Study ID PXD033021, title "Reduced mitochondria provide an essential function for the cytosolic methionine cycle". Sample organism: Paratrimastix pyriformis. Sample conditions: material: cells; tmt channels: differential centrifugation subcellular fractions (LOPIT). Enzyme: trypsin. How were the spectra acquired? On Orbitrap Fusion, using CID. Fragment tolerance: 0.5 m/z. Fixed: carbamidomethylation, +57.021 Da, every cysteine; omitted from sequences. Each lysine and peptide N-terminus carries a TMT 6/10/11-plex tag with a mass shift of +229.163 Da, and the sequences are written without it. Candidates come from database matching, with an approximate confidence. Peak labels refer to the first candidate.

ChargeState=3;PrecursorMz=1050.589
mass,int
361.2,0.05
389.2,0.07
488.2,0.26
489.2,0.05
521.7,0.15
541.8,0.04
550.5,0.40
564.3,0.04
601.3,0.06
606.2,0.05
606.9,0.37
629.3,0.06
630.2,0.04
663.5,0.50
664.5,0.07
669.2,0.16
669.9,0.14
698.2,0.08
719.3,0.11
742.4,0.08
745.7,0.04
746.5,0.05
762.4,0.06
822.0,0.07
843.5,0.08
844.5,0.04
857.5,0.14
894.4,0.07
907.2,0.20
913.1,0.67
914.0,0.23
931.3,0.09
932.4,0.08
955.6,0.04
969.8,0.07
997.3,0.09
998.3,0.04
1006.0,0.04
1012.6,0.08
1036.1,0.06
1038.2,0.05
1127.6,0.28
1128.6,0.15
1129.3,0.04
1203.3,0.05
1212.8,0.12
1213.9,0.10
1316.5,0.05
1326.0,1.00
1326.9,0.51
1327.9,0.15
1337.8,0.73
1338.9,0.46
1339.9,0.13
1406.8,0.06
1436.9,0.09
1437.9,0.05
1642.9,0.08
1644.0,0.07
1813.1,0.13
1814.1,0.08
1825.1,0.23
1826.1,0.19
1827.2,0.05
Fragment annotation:
746.5 → y6
1127.6 → y10
564.3 → y10²⁺
1337.8 → y12
1436.9 → y13
719.3 → y13²⁺
1825.1 → y17
913.1 → y17²⁺
969.8 → y18²⁺
629.3 → b4
742.4 → b5
843.5 → b6
550.5 → b9²⁺
1212.8 → b10
606.9 → b10²⁺
1326.0 → b11
663.5 → b11²⁺
857.5 → b15²⁺
1813.1 → b16
907.2 → b16²⁺
955.6 → b17²⁺
1316.5 → b24²⁺
844.5 → b6+i
1128.6 → y10+i
1213.9 → b10+i
1326.9 → b11+i
1338.9 → y12+i
1437.9 → y13+i
1814.1 → b16+i
1826.1 → y17+i
Assignment: ITANLTQAGLIPSGFVPLPVNANLTQDR
Match confidence: 90%
Mods: only the fixed ones
Chemical formula: C138[13C]4H234N37[15N]O42
Monoisotopic mass: 3148.7447 Da
Matched intensity: 71%
Cleavages seen: 12 of 27
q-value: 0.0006
Measured neutral mass: 3148.745 Da